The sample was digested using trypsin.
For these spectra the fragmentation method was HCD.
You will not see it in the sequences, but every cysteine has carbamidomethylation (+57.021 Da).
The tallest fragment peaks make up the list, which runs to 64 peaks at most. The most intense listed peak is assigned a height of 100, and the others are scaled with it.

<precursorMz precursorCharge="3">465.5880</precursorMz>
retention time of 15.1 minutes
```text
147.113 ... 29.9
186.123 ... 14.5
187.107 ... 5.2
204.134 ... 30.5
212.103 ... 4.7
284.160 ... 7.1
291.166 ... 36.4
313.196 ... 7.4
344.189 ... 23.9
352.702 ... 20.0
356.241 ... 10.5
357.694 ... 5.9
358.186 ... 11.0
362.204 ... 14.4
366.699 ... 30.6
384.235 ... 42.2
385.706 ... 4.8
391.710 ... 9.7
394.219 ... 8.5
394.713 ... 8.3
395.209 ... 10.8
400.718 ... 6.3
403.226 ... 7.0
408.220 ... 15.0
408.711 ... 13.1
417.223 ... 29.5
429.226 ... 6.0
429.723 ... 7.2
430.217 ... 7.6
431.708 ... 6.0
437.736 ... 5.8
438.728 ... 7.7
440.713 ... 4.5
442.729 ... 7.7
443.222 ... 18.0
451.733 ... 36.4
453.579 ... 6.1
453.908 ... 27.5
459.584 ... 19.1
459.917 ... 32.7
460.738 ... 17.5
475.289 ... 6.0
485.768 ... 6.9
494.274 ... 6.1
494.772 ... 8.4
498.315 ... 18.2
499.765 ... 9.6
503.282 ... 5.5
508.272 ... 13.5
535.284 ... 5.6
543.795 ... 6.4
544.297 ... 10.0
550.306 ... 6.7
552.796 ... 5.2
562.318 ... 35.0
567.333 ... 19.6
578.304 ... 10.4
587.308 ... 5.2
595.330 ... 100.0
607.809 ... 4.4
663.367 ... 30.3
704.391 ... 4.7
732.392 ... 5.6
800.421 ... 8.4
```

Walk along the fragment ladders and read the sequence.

At charge 3+, a precursor m/z of 465.5880 gives a neutral mass of 1393.742 Da.

In the y series, reading runs from the C-terminus and begins at water plus a proton (19.018):
y1 147.113: +128.095 = K
y2 204.134: +57.021 = G
y3 291.166: +87.032 = S
y4 362.204: +71.038 = A
y5 475.289: +113.085 = L/I
y6 562.318: +87.029 = S
y7 663.367: +101.049 = T
y8 800.421: +137.054 = H
End of the y ladder to MH+: 594.33 = a stretch of undetermined residues

b ladder as read from the N-terminus, with a proton (1.007) as the base:
b ion 313.196: +312.189 = perhaps R + R
b ion 384.235: +71.039 = A
b ion 595.330: +211.095 = a mass that would fit N + P
b ion 732.392: +137.062 = H

These steps get as far as <gap 312.189>A<gap 211.095>HTSLASGK, leaving the gaps open. L is written for L/I.

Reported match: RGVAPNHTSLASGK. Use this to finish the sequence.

312.189: RGV, 312.191 by calculation
211.095: PN, 211.096 by calculation
Its calculated mass is 1393.743 Da, and the precursor gives 1393.742.

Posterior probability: 99%
Fragment annotation:
147.113	y1
204.134	y2
291.166	y3
362.204	y4
475.289	y5
562.318	y6
663.367	y7
800.421	y8
400.718	y8++
313.196	b3
384.235	b4
595.330	b6
732.392	b7
366.699	b7++
417.223	b8++
460.738	b9++
552.796	b11++
186.123	y2-H2O
187.107	y2-NH3
344.189	y4-H2O
391.710	y8-H2O++
578.304	b6-NH3
357.694	b7-H2O++
358.186	b7-NH3++
408.220	b8-H2O++
408.711	b8-NH3++
451.733	b9-H2O++
508.272	b10-H2O++
543.795	b11-H2O++
587.308	b12-H2O++
356.241	a4
567.333	a6
704.391	a7
459.584	precursor-H2O+++
459.917	precursor-NH3+++
212.103	internal PN